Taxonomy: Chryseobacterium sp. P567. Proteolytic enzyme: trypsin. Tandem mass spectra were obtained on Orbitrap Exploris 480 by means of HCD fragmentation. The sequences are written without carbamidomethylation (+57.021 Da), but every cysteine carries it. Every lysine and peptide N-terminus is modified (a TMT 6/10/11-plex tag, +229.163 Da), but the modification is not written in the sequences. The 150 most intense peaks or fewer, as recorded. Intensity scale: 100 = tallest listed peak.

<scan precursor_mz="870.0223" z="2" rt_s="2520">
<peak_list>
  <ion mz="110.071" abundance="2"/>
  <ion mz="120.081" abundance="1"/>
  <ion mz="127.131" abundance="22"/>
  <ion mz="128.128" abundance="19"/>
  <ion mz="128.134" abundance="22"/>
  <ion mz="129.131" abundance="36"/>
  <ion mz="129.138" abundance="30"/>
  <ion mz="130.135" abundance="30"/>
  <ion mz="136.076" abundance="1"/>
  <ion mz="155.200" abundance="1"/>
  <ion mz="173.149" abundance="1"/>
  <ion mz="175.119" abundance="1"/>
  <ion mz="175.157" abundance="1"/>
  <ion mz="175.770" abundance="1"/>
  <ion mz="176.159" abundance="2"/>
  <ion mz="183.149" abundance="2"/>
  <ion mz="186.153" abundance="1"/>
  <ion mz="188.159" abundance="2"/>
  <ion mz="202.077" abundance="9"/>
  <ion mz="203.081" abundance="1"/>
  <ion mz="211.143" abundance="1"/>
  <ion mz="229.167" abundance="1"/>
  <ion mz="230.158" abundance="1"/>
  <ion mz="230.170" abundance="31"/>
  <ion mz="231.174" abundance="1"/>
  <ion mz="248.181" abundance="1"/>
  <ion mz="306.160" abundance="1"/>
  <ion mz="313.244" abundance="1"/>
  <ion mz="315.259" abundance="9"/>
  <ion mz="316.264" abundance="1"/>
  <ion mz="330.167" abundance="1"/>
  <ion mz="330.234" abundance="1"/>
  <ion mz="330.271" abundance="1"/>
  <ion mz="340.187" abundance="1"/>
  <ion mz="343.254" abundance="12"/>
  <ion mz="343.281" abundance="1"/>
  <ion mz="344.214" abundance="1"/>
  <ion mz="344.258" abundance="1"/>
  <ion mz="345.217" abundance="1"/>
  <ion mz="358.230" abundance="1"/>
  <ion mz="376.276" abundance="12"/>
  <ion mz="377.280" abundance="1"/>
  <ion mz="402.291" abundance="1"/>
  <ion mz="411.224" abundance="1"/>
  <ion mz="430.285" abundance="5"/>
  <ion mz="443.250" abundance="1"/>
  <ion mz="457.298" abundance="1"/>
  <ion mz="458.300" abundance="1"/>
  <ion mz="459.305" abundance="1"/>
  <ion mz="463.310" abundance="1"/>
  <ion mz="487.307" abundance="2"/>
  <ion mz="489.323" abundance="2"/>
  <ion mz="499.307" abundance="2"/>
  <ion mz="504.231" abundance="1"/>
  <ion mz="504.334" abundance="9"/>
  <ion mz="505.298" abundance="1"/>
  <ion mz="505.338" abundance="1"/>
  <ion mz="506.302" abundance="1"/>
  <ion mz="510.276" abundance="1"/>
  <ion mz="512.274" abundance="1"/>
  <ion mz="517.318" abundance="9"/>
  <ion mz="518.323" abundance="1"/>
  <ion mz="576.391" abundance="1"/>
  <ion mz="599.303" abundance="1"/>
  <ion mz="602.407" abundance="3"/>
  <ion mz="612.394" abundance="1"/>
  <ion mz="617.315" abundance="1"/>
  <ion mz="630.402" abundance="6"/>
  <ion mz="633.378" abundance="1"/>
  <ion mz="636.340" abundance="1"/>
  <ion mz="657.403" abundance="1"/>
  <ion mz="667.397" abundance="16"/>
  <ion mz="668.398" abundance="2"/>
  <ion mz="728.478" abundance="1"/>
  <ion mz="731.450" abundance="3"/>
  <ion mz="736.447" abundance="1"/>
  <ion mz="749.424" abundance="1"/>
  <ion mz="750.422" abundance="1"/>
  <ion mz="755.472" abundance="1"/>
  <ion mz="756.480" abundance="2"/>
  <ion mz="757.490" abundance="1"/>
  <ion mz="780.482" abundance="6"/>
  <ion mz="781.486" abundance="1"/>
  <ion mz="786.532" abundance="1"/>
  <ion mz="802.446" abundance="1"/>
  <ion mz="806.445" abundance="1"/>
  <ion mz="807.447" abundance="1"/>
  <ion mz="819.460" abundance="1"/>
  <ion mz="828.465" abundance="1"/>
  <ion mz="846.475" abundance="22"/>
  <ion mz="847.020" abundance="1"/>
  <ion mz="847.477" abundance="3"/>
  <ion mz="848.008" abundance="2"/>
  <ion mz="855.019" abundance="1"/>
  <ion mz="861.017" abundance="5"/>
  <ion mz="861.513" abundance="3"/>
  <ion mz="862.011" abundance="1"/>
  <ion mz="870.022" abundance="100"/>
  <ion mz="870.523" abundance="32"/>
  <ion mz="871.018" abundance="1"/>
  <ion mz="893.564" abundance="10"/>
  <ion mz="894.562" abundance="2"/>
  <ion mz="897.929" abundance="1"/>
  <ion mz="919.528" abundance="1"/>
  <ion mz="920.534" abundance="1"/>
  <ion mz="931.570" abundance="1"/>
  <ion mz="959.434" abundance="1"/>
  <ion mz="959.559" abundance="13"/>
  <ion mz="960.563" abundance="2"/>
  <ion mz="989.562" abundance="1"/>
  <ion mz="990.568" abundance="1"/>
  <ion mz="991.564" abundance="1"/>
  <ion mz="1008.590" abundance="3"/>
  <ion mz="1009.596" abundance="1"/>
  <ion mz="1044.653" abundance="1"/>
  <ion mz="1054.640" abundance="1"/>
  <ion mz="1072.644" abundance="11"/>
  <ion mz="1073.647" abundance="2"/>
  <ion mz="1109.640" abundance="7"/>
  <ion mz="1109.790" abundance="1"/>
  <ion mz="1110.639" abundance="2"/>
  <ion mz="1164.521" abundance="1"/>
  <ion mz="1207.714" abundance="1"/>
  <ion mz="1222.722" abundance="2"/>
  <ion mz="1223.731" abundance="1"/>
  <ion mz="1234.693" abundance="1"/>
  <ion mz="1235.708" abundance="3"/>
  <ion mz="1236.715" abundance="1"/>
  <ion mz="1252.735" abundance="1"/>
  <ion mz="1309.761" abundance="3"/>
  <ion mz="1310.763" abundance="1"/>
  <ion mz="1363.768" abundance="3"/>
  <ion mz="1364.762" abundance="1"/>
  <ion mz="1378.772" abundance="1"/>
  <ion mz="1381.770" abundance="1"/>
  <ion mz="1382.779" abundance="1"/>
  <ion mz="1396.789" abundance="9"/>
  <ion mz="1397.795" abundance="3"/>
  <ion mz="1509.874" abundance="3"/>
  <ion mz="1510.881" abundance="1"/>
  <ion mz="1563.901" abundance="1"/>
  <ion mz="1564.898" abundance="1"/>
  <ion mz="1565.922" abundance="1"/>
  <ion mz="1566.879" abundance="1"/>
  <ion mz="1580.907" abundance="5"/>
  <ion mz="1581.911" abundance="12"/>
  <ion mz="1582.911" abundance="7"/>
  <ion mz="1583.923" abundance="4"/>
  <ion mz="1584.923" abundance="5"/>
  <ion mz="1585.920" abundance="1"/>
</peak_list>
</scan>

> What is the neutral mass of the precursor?
Neutral mass = 2 × (m/z − 1.00728) = 1738.030 Da.

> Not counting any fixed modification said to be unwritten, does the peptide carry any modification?
The answer is no.

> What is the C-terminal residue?
Lysine, K.

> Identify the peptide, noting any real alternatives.
ISSITDLIYQK
P(correct): 99%

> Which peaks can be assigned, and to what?
tag reporter = 127.131 | tag reporter = 128.128 | tag reporter = 128.134 | tag reporter = 129.131 | tag reporter = 129.138 | tag reporter = 130.135 | imm Y = 136.076 | tag ion = 230.170 | tag ion isotope = 231.174 | a1+ = 315.259 | a1+ isotope = 316.264 | int ITD = 330.167 | b1+ = 343.254 | b1+ isotope = 344.258 | y1+ = 376.276 | y1+ isotope = 377.280 | a2+ = 402.291 | b2+ = 430.285 | int ITDL = 443.250 | y2-NH3+ = 487.307 | a3+ = 489.323 | b3-H2O+ = 499.307 | y2+ = 504.334 | y2+ isotope = 505.338 | b3+ = 517.318 | b3+ isotope = 518.323 | a4+ = 602.407 | b4-H2O+ = 612.394 | b4+ = 630.402 | y3+ = 667.397 | y3+ isotope = 668.398 | b5+ = 731.450 | y4+ = 780.482 | y4+ isotope = 781.486 | b6-H2O+ = 828.465 | b6+ = 846.475 | b6+ isotope = 847.477 | parent-H2O++ = 861.017 | parent-H2O++ isotope = 861.513 | parent-H2O++ 2nd isotope = 862.011 | parent++ = 870.022 | parent++ isotope = 870.523 | parent++ 2nd isotope = 871.018 | y5+ = 893.564 | y5+ isotope = 894.562 | a7+ = 931.570 | b7+ = 959.559 | b7+ isotope = 960.563 | y6+ = 1008.590 | y6+ isotope = 1009.596 | a8+ = 1044.653 | b8-H2O+ = 1054.640 | b8+ = 1072.644 | b8+ isotope = 1073.647 | y7+ = 1109.640 | y7+ isotope = 1110.639 | a9+ = 1207.714 | y8+ = 1222.722 | y8+ isotope = 1223.731 | b9+ = 1235.708 | b9+ isotope = 1236.715 | y9+ = 1309.761 | y9+ isotope = 1310.763 | b10+ = 1363.768 | b10+ isotope = 1364.762 | y10-H2O+ = 1378.772 | y10+ = 1396.789 | y10+ isotope = 1397.795

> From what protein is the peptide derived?
DUF1599 domain-containing protein (EG352_21685, A0AAD1DY31, Chryseobacterium indologenes), residues 128 to 138; it is shared, with other genes numbering 3.

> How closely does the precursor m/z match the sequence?
Taking 870.0214 as the calculated m/z, the error equals +1.0 ppm.

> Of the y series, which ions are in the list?
y1, y2, y3, y4, y5, y6, y7, y8, y9 and y10.

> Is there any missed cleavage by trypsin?
Missed sites: 0.